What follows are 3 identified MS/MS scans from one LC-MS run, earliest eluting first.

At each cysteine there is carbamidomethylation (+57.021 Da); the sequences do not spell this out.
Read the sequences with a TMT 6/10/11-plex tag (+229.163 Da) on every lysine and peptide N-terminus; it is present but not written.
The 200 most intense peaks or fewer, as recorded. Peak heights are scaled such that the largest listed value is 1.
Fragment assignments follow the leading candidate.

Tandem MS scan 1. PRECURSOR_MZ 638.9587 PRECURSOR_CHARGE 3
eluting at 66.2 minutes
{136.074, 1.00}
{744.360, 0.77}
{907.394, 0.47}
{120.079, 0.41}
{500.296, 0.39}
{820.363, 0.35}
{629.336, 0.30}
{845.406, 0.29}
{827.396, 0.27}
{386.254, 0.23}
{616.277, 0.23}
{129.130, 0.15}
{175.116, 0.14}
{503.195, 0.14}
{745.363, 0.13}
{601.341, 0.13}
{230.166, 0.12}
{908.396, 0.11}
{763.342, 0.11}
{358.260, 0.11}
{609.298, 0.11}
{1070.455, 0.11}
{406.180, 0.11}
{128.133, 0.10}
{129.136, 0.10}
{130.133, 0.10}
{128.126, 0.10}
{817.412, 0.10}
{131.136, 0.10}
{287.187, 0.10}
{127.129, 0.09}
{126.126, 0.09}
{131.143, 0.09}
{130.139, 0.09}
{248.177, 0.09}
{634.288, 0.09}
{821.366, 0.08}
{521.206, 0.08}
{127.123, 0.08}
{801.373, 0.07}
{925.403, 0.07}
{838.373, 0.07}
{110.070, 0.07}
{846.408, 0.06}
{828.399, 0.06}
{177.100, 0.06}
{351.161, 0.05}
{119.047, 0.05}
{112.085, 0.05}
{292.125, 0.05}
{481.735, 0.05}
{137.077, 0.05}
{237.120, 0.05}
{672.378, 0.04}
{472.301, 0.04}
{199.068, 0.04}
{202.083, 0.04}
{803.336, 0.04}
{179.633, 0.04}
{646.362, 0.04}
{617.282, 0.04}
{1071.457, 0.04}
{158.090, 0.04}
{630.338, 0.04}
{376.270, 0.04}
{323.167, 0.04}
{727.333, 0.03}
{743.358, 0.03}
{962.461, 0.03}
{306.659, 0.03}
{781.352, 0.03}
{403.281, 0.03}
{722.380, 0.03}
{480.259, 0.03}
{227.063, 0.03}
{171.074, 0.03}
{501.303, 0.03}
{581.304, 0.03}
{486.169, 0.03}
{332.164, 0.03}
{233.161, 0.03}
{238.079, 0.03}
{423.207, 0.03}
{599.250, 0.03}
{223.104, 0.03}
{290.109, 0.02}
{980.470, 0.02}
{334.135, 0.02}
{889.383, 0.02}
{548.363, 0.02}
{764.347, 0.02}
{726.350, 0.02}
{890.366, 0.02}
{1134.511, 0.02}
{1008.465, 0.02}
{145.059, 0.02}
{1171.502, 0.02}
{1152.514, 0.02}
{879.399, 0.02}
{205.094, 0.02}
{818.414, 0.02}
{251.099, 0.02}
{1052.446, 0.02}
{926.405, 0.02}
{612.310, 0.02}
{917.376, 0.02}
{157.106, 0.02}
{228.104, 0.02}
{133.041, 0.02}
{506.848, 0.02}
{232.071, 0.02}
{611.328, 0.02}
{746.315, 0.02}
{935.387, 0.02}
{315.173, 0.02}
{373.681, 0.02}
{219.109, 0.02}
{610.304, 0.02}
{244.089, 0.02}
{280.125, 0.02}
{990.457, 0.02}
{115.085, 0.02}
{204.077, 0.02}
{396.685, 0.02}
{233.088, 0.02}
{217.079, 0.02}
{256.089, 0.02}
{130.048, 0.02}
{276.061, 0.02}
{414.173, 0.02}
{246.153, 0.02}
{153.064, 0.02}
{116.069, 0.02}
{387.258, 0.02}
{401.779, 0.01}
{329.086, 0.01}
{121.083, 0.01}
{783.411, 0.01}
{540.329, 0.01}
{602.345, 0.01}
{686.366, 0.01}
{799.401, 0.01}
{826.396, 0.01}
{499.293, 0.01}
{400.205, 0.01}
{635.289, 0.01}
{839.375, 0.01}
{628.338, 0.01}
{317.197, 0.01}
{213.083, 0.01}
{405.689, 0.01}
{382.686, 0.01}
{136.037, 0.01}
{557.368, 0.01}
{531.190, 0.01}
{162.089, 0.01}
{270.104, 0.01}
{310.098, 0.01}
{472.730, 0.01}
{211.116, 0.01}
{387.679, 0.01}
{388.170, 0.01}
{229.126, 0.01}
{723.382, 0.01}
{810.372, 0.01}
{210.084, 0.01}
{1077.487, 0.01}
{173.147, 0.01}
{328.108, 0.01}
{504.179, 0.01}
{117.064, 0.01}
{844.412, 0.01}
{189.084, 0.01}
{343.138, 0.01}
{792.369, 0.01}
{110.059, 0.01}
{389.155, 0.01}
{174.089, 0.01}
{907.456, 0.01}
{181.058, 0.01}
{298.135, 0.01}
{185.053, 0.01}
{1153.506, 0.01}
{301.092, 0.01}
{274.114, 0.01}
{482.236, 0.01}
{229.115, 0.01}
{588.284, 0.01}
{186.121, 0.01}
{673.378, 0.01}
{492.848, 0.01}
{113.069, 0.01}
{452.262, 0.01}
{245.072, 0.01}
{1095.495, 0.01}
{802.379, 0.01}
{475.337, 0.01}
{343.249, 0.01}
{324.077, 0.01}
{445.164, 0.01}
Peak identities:
175.116	y1
246.153	y2
406.180	y3
503.195	y4
616.277	y5
763.342	y6
820.363	y7
907.394	y8
1070.455	y9
1171.502	y10
287.187	b1
386.254	b2
500.296	b3
629.336	b4
744.360	b5
845.406	b6
1008.465	b7
1095.495	b8
1152.514	b9
157.106	y1-H2O
158.090	y1-NH3
229.126	y2-NH3
388.170	y3-H2O
389.155	y3-NH3
486.169	y4-NH3
599.250	y5-NH3
746.315	y6-NH3
803.336	y7-NH3
889.383	y8-H2O
890.366	y8-NH3
1052.446	y9-H2O
611.328	b4-H2O
612.310	b4-NH3
726.350	b5-H2O
727.333	b5-NH3
827.396	b6-H2O
990.457	b7-H2O
1077.487	b8-H2O
1134.511	b9-H2O
358.260	a2
472.301	a3
601.341	a4
817.412	a6
980.470	a7
117.064	SG-CO internal
145.059	SG internal
177.100	GF-CO internal
189.084	DT-CO internal
199.068	DT-H2O internal
204.077	CA-CO internal
205.094	GF internal
217.079	DT internal
223.104	YS-CO internal
227.063	ED-H2O internal
232.071	CA internal
233.088	YS-H2O internal
244.089	NE internal
245.072	ED internal
251.099	YS internal
274.114	SGF-H2O internal
292.125	SGF internal
329.086	D[-18.0106]CA internal
112.085	R-NH3 immonium
120.079	F immonium
133.041	C(cam) immonium
136.074	Y immonium
230.166	whole tag
126.126	reporter ion
127.123	reporter ion
127.129	reporter ion
128.126	reporter ion
128.133	reporter ion
129.130	reporter ion
129.136	reporter ion
130.133	reporter ion
130.139	reporter ion
131.136	reporter ion
131.143	reporter ion
121.083	F immonium+i
137.077	Y immonium+i
387.258	b2+i
501.303	b3+i
602.345	a4+i
617.282	y5+i
630.338	b4+i
745.363	b5+i
764.347	y6+i
818.414	a6+i
821.366	y7+i
828.399	b6-H2O+i
846.408	b6+i
908.396	y8+i
1071.457	y9+i
Likeliest peptide: GVNEDTYSGFLD[-18.0106]CAR, probable
Mods: dehydration on D12; Molecular formula: C79[13C]4H124N21[15N]O28S; Precursor mass error: -12.4 ppm; Protein's organism: Mus musculus; Order not shown by the fragments: none

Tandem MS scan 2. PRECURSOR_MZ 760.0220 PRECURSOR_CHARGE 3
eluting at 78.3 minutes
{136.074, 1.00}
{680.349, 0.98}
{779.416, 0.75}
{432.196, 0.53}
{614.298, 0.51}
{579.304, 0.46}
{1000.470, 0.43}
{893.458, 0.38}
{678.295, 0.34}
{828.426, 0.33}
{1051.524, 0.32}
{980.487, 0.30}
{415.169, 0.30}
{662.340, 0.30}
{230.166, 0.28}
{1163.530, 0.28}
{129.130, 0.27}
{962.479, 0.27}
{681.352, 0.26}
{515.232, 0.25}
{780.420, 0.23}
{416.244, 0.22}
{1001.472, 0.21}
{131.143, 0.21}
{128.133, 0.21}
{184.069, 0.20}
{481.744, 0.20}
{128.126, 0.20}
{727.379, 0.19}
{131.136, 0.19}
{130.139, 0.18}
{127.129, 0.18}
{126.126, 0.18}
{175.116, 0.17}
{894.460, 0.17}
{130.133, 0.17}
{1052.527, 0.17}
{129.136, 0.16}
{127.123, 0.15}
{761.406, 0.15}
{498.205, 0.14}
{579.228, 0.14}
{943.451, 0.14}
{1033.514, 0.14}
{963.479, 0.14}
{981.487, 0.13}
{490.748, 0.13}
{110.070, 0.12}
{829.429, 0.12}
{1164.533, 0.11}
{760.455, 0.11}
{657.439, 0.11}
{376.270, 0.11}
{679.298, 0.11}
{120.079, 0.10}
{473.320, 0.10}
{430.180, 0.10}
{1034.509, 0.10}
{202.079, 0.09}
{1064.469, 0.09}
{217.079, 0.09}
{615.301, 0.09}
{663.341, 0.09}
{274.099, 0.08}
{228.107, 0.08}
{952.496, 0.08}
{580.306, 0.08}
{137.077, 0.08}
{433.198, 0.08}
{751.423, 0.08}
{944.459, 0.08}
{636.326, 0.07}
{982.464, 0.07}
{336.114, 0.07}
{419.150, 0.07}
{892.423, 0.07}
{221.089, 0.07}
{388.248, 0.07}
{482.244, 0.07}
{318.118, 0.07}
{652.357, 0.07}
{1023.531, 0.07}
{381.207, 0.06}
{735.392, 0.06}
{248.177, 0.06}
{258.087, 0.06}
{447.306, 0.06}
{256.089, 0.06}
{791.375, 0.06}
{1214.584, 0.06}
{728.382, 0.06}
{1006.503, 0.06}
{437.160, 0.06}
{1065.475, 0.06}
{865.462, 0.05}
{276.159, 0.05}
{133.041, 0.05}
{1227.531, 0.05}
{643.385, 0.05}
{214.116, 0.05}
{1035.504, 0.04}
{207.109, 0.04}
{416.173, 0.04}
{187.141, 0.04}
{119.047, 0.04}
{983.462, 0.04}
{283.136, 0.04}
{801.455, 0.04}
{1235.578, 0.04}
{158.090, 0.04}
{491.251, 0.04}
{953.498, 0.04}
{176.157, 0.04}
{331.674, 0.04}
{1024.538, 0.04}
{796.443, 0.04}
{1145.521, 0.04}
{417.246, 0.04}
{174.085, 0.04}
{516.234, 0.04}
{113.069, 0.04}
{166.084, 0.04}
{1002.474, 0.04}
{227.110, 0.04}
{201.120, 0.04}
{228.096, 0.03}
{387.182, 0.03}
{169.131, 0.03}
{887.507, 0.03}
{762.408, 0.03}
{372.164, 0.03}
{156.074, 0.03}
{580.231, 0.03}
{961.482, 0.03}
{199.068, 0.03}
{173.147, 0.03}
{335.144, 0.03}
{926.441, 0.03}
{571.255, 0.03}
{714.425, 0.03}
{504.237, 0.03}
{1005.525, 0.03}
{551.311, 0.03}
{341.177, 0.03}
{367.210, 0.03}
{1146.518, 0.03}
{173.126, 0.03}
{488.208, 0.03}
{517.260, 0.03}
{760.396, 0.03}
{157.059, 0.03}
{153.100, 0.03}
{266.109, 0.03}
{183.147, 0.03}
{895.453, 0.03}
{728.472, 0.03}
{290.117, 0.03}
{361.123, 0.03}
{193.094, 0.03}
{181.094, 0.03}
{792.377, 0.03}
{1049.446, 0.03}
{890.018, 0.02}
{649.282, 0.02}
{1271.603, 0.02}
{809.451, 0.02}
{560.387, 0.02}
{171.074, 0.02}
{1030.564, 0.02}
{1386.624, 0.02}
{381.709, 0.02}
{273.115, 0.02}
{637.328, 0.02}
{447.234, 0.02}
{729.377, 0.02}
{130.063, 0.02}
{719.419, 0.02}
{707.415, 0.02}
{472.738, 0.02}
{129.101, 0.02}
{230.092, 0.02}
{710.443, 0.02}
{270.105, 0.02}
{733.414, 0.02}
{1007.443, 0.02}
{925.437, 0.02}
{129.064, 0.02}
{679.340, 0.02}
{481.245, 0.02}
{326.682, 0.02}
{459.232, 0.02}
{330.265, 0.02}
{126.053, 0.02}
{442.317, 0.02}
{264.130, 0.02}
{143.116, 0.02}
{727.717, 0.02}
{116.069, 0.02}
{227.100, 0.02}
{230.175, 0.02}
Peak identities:
175.116	y1
335.144	y2
432.196	y3
579.228	y4
290.117	y4(2+)
678.295	y5
791.375	y6
892.423	y7
1007.443	y8
1064.469	y9
1227.531	y10
416.244	b1
579.304	b2
680.349	b3
779.416	b4
893.458	b5
980.487	b6
1051.524	b7
1214.584	b8
1271.603	b9
1386.624	b10
158.090	y1-NH3
318.118	y2-NH3
415.169	y3-NH3
515.232	y4-CH4SO
614.298	y5-CH4SO
727.379	y6-CH4SO
828.426	y7-CH4SO
943.451	y8-CH4SO
1000.470	y9-CH4SO
1163.530	y10-CH4SO
662.340	b3-H2O
962.479	b6-H2O
1033.514	b7-H2O
388.248	a1
551.311	a2
652.357	a3
751.423	a4
865.462	a5
952.496	a6
1023.531	a7
173.126	TV-CO internal
174.085	NS-CO internal
184.069	NS-H2O internal
193.094	YG-CO internal
199.068	DT-H2O internal
201.120	TV internal
202.079	NS internal
214.116	VN internal
217.079	DT internal
221.089	YG internal
230.092	PC-CO internal
256.089	GDT-H2O internal
258.087	PC internal
273.115	NSA internal
274.099	GDT internal
336.114	YGD internal
387.182	GDTI internal
437.160	YGDT internal
133.041	C(cam) immonium
136.074	Y immonium
230.166	whole tag
126.126	reporter ion
127.123	reporter ion
127.129	reporter ion
128.126	reporter ion
128.133	reporter ion
129.130	reporter ion
129.136	reporter ion
130.133	reporter ion
130.139	reporter ion
131.136	reporter ion
131.143	reporter ion
137.077	Y immonium+i
416.173	y3-NH3+i
417.246	b1+i
433.198	y3+i
516.234	y4-CH4SO+i
580.231	y4+i
580.306	b2+i
615.301	y5-CH4SO+i
663.341	b3-H2O+i
679.298	y5+i
681.352	b3+i
728.382	y6-CH4SO+i
780.420	b4+i
792.377	y6+i
829.429	y7-CH4SO+i
894.460	b5+i
944.459	y8-CH4SO+i
953.498	a6+i
963.479	b6-H2O+i
981.487	b6+i
1001.472	y9-CH4SO+i
1002.474	y9-CH4SO+2i
1024.538	a7+i
1034.509	b7-H2O+i
1035.504	b7-H2O+2i
1052.527	b7+i
1065.475	y9+i
1164.533	y10-CH4SO+i
Likeliest peptide: WYTVNSAYGDTIVM[+15.9949]PCR, confident
Mods: oxidation on M14; Molecular formula: C98[13C]4H153N24[15N]O30S2; Precursor mass error: -14.0 ppm; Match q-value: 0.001; Protein's organism: Mus musculus; Order not shown by the fragments: none

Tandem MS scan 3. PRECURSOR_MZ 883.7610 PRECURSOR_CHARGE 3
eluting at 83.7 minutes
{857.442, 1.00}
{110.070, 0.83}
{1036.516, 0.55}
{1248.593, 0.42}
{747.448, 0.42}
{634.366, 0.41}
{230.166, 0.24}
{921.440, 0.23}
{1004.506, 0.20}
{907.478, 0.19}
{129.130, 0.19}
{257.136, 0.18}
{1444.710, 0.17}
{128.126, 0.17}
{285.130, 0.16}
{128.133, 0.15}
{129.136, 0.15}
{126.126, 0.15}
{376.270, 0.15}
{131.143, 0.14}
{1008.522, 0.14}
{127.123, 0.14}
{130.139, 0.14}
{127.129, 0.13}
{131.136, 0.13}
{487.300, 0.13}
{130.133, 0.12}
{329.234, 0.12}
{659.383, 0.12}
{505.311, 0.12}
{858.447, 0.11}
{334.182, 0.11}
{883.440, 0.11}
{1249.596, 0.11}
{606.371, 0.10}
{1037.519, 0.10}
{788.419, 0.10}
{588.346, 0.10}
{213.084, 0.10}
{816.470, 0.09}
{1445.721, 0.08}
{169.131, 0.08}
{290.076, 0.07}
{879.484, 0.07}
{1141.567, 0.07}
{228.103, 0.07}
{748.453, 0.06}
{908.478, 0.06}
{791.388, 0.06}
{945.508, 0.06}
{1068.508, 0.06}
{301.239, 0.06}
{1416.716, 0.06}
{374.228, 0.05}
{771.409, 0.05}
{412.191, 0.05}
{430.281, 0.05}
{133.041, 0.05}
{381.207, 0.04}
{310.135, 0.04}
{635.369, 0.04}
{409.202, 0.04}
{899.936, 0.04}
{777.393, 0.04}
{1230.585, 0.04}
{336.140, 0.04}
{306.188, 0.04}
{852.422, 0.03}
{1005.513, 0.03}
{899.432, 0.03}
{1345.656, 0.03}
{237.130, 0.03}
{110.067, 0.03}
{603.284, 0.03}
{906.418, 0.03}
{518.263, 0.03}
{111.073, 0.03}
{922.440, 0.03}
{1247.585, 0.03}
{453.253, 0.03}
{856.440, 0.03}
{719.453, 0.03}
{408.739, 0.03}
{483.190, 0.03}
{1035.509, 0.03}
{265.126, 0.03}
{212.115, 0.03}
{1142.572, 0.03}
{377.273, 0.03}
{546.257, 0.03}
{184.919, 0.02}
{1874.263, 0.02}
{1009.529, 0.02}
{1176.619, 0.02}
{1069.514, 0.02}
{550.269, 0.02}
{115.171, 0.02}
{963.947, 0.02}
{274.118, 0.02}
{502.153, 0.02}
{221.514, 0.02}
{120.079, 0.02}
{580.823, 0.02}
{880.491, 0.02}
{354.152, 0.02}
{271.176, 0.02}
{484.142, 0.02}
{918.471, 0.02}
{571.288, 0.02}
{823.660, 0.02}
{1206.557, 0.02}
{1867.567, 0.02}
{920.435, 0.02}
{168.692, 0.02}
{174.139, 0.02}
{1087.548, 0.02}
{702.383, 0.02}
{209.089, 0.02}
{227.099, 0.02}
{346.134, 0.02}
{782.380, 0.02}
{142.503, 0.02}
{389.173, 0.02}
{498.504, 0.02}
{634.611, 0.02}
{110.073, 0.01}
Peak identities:
376.270	y1
505.311	y2
852.422	y5
921.440	y6
1068.508	y7
603.284	y8(2+)
329.234	b1
430.281	b2
487.300	b3
634.366	b4
747.448	b5
907.478	b6
1036.516	b7
1248.593	b9
1345.656	b10
1444.710	b11
791.388	b12(2+)
899.432	b14(2+)
963.947	b15(2+)
588.346	y3-CH4SO
659.383	y4-CH4SO
788.419	y5-CH4SO
857.442	y6-CH4SO
1004.506	y7-CH4SO
1141.567	y8-CH4SO
571.288	y8-CH4SO(2+)
1230.585	b9-H2O
782.380	b12-H2O(2+)
301.239	a1
606.371	a4
719.453	a5
879.484	a6
1008.522	a7
1416.716	a11
310.135	PDP internal
334.182	PVH internal
336.140	HFS[-18.0106]-H2O internal
346.134	FS[-18.0106]E internal
354.152	HFS[-18.0106] internal
409.202	PDPV internal
483.190	HFS[-18.0106]E internal
502.153	CEPD internal
546.257	PDPVH internal
550.269	PVHFS[-18.0106] internal
110.070	H immonium
120.079	F immonium
133.041	C(cam) immonium
230.166	whole tag
126.126	reporter ion
127.123	reporter ion
127.129	reporter ion
128.126	reporter ion
128.133	reporter ion
129.130	reporter ion
129.136	reporter ion
130.133	reporter ion
130.139	reporter ion
131.136	reporter ion
131.143	reporter ion
111.073	H immonium+i
377.273	y1+i
635.369	b4+i
748.453	b5+i
858.447	y6-CH4SO+i
880.491	a6+i
899.936	b14(2+)+i
908.478	b6+i
922.440	y6+i
1005.513	y7-CH4SO+i
1009.529	a7+i
1037.519	b7+i
1069.514	y7+i
1142.572	y8-CH4SO+i
1249.596	b9+i
1445.721	b11+i
Likeliest peptide: VTGFLCEPDPVHFS[-18.0106]EAM[+15.9949]EK, probable
Mods: dehydration on S14 and oxidation on M17; Molecular formula: C113[13C]8H183N25[15N]2O35S2; Precursor mass error: -15.4 ppm; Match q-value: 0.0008; Protein's organism: Mus musculus; Order not shown by the fragments: P8-D9, A16-M17

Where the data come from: Organism of origin: Mus musculus. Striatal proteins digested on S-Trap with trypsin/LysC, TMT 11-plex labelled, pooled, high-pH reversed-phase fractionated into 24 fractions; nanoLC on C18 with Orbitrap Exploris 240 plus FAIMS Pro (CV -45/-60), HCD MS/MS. Recorded for this sample: run type: fraction series; material: striatum; mixed conditions: vehicle + L-dopa and sitagliptin + L-dopa; fraction: fraction 09. The proteins underwent trypsin digestion. Precursors were fragmented using HCD; instrument: Orbitrap Exploris 240.